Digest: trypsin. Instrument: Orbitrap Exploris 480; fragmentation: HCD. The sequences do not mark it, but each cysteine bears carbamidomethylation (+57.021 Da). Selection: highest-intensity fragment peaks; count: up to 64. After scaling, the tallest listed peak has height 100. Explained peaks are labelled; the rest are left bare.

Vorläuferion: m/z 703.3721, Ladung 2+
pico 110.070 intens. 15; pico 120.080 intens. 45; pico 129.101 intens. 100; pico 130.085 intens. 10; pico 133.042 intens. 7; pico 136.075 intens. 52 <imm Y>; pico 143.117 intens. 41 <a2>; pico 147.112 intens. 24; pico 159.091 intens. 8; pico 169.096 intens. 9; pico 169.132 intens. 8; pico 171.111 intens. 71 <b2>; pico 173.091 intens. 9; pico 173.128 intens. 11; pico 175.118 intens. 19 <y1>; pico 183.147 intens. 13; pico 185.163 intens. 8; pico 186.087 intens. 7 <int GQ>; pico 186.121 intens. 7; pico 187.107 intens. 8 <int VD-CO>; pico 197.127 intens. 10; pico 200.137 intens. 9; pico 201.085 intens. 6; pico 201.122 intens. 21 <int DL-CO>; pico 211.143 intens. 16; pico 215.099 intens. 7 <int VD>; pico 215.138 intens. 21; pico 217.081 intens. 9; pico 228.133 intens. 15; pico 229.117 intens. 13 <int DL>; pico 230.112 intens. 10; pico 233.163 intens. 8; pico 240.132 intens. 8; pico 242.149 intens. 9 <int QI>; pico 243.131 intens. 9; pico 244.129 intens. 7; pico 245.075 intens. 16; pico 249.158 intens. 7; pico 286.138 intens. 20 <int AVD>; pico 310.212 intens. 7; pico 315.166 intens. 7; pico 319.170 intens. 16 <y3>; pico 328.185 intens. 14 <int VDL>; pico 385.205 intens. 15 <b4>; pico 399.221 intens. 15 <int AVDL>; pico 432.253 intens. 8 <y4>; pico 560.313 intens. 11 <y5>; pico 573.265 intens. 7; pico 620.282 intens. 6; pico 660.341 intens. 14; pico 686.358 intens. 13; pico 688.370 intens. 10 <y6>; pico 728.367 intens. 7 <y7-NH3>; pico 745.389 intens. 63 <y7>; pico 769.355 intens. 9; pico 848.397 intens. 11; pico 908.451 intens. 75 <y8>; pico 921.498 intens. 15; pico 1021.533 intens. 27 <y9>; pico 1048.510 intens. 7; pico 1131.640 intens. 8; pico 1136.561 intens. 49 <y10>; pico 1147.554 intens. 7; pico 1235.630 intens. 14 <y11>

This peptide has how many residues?
Length: 13 residues.

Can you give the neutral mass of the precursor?
With 1.00728 as the proton mass, (m/z − 1.00728) × 2 = 1404.730 Da.

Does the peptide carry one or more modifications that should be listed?
No modifications to list.

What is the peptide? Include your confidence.
VAVDLYGQQIGSR [very strong]

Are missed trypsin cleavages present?
No.

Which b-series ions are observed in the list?
b2 and b4.